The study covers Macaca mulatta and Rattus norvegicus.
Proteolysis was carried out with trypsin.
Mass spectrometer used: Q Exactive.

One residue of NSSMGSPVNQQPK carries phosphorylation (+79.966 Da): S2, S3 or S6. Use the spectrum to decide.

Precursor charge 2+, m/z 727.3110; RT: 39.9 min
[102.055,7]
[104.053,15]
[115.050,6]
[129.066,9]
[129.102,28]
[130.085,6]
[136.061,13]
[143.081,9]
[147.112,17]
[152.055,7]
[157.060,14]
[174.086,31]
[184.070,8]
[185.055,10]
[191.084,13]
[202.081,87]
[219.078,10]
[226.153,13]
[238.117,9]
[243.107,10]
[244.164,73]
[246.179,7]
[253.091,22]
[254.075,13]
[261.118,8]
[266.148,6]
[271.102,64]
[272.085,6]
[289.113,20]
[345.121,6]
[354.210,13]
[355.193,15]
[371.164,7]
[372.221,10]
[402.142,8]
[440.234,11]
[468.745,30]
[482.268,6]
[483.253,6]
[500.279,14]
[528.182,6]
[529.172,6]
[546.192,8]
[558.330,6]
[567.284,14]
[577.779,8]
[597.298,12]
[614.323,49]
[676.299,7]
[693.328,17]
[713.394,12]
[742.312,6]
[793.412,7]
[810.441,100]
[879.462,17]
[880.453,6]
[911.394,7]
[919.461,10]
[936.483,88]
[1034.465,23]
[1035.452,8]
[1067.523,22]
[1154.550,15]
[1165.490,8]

S6 fits b3 at 289.113, y9 at 1034.465 and y10 at 1165.490; the alternative, S3, fails to. S6 fits b2 at 202.081, b3 at 289.113 and y9 at 1034.465; the alternative, S2, fails to. The site is S6: NSSMGS[Phospho]PVNQQPK.

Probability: 99%
Identified fragments:
m/z 104.053: Imm-M
m/z 129.102: y1-H2O
m/z 130.085: y1-NH3
m/z 147.112: y1
m/z 174.086: a2
m/z 184.070: b2-H2O
m/z 185.055: b2-NH3
m/z 191.084: internal-SM-CO
m/z 202.081: b2
m/z 219.078: internal-SM
m/z 226.153: y2-H2O
m/z 243.107: internal-NQ
m/z 244.164: y2
m/z 261.118: a3
m/z 271.102: b3-H2O
m/z 272.085: b3-NH3
m/z 289.113: b3
m/z 354.210: y3-H2O
m/z 355.193: y3-NH3
m/z 371.164: internal-NQQ
m/z 372.221: y3
m/z 402.142: b4-H2O
m/z 440.234: y8-H3PO4++
m/z 468.745: y9-H3PO4++
m/z 482.268: y4-H2O
m/z 483.253: y4-NH3
m/z 500.279: y4
m/z 546.192: b6-H3PO4
m/z 567.284: internal-PVNQQ
m/z 577.779: y11-H3PO4++
m/z 597.298: y5-NH3
m/z 614.323: y5
m/z 713.394: y6
m/z 742.312: b8-H3PO4
m/z 793.412: y7-NH3
m/z 810.441: y7
m/z 879.462: y8-H3PO4
m/z 936.483: y9-H3PO4
m/z 1034.465: y9
m/z 1067.523: y10-H3PO4
m/z 1154.550: y11-H3PO4
m/z 1165.490: y10